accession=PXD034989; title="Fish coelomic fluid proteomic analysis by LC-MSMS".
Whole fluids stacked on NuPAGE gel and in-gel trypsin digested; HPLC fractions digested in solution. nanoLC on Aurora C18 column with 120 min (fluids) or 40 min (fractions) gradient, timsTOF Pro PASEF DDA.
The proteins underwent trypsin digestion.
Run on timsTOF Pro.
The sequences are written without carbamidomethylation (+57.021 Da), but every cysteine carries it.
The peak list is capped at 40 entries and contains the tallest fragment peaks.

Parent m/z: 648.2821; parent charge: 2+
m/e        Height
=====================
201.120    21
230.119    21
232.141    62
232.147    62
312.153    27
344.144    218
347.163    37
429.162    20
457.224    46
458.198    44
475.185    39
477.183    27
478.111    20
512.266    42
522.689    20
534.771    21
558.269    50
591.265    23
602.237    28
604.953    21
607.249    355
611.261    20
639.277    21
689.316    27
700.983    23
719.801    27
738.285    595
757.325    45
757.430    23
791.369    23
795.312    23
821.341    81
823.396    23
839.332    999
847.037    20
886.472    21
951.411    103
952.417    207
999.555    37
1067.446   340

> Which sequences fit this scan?
  DLDLTMMEDGR, very strong

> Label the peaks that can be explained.
201.120: a2, 232.141: y2, 344.144: b3, 347.163: y3, 457.224: b4, 458.198: y4-H2O, 558.269: b5, 607.249: y5, 639.277: p-H2O 2+, 689.316: b6, 738.285: y6, 839.332: y7, 952.417: y8, 1067.446: y9

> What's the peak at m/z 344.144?
That peak, m/z 344.144, is b3: the first 3 residues (DLD), charge 1+.

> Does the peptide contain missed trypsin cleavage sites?
Count: 0.

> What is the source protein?
Uncharacterized protein LOC113047280 isoform X1 (LOC113047280, A0A6P6JZJ7, Carassius auratus), residues 586 to 596 (shared; other genes: 1).

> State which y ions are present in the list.
y2, y3, y5, y6, y7, y8 and y9.